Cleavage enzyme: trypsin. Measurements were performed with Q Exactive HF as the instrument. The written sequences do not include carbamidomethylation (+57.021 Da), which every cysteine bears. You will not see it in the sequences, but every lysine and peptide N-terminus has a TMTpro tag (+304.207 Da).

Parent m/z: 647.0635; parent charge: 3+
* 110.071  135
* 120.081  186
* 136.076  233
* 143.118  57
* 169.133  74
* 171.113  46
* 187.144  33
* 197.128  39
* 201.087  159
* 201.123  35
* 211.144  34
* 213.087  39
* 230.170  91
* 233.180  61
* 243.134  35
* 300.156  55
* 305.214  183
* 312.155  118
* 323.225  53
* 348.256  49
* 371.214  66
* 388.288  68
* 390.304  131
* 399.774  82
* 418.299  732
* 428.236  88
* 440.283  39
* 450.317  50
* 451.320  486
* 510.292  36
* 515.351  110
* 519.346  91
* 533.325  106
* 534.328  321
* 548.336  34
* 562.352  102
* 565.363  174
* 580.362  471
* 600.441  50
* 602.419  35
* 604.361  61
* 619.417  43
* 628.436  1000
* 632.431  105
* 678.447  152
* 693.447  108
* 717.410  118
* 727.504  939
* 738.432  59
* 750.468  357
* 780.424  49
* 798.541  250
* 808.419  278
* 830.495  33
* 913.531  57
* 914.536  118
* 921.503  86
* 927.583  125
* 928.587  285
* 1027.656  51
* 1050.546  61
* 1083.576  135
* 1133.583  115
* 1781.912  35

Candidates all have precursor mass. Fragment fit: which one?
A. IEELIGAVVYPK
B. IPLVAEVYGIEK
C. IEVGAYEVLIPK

B
b and y ions matched to peaks: 2 for A, 11 for B and 2 for C.

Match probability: 99%
Interpreted peaks:
| m/z | ion |
|---|---|
| 451.320 | y_1 |
| 580.362 | y_2 |
| 693.447 | y_3 |
| 750.468 | y_4 |
| 913.531 | y_5 |
| 418.299 | b_1 |
| 515.351 | b_2 |
| 628.436 | b_3 |
| 727.504 | b_4 |
| 798.541 | b_5 |
| 927.583 | b_6 |
| 562.352 | y_2-H2O |
| 390.304 | a_1 |
| 600.441 | a_3 |
| 143.118 | int. VA-CO |
| 171.113 | int. VA |
| 201.087 | int. AE |
| 211.144 | int. PL |
| 243.134 | int. IE |
| 300.156 | int. VAE |
| 510.292 | int. PLVAE |
| 136.076 | imm(Y) |
| 305.214 | tag ion |